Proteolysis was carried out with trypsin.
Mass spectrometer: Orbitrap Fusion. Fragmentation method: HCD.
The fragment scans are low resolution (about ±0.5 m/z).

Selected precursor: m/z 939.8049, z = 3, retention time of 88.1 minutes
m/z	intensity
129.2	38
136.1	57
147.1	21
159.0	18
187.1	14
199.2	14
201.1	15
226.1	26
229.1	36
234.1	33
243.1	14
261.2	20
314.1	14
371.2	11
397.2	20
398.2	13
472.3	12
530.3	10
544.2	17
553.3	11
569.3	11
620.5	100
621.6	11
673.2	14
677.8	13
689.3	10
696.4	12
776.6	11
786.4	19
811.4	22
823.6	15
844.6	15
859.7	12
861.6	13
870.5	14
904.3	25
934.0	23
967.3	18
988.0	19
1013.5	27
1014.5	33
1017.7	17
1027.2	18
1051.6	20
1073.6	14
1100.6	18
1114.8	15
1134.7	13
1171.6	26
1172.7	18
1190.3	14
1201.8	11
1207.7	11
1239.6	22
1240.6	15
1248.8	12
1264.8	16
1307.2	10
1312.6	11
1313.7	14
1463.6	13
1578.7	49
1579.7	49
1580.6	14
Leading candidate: none found
Neutral mass: 2816.393 Da